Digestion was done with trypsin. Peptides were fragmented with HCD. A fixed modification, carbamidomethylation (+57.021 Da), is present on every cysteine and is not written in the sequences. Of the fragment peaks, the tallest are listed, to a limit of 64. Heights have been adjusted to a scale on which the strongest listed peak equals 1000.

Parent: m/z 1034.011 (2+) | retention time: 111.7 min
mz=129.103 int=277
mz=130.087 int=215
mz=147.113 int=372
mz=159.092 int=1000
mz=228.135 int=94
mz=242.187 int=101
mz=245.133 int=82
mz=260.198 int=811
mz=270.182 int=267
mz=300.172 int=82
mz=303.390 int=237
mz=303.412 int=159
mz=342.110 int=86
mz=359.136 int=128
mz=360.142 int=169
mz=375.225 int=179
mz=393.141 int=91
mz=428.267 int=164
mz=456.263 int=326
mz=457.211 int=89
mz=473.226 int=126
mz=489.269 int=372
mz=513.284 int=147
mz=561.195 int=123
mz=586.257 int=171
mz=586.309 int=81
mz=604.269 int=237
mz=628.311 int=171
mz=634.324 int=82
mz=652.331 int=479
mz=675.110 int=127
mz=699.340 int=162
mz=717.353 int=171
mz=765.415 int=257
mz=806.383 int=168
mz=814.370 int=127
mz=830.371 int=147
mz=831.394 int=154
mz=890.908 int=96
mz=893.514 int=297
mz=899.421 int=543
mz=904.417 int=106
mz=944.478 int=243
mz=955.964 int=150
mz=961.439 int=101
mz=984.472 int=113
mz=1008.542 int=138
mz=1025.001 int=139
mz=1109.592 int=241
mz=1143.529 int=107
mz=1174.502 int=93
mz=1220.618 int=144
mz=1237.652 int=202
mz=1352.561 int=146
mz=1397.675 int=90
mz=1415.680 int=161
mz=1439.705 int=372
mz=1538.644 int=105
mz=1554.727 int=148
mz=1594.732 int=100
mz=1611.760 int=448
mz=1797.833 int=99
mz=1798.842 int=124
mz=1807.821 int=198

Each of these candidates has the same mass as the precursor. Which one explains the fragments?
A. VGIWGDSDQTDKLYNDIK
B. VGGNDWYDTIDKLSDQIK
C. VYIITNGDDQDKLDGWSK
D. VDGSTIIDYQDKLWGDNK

Candidate A, VGIWGDSDQTDKLYNDIK. For the b and y ions, the match counts are 27 for A, 6 for B, 2 for C and 2 for D.

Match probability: 0.99
Marked peaks:
129.103 a2+
130.087 y1-NH3+
147.113 y1+
159.092 imm W
242.187 a3+
260.198 y2+
270.182 b3+
300.172 int. IW
359.136 int. WGD
375.225 y3+
393.141 int. YND
428.267 a4+
456.263 b4+
489.269 y4+
513.284 b5+
628.311 b6+
634.324 y5-H2O+
652.331 y5+
699.340 b13-H2O++
765.415 y6+
806.383 y14++
830.371 b8+
890.908 y15-NH3++
893.514 y7+
899.421 y15++
904.417 b16++
955.964 y16++
984.472 y17++
1008.542 y8+
1025.001 parent-H2O++
1109.592 y9+
1174.502 b11+
1220.618 y10-NH3+
1237.652 y10+
1397.675 b13-H2O+
1415.680 b13+
1439.705 y12+
1554.727 y13+
1594.732 y14-NH3+
1611.760 y14+
1797.833 y15+
1798.842 y15+ M+1
1807.821 b16+